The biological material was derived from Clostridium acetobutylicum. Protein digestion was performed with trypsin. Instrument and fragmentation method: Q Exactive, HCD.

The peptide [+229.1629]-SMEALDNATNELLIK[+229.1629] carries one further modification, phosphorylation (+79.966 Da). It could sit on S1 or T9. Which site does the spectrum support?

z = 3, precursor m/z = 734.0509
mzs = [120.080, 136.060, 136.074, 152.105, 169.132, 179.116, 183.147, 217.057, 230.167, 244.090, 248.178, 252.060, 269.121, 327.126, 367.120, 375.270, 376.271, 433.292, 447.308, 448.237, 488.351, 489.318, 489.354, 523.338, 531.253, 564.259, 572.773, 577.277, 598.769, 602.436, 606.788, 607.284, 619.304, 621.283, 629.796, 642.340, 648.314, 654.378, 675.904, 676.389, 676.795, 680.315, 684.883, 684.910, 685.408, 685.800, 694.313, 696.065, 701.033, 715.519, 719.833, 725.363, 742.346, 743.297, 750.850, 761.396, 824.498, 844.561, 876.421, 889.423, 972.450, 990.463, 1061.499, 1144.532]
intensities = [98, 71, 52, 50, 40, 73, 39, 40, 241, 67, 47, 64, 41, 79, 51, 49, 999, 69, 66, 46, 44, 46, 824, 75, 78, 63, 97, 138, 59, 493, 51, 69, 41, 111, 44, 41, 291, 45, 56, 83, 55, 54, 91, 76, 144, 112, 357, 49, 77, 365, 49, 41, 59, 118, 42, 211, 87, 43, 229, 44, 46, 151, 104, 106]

The evidence from b4+ at 648.314, b5+ at 761.396 and b6+ at 876.421 fits T9 and not S1. Position of the modification: T9. Written out: [+229.1629]-SMEALDNAT[+79.9663]NELLIK[+229.1629].

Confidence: 99%
Explained peaks: 376.271 (y1+), 489.354 (y2+), 602.436 (y3+), 715.519 (y4+), 844.561 (y5+), 448.237 (b2+), 577.277 (b3+), 648.314 (b4+), 761.396 (b5+), 876.421 (b6+), 990.463 (b7+), 1061.499 (b8+), 972.450 (b7-H2O+), 1144.532 (b9-H3PO4+), 244.090 (int NE), 230.167 (intact tag)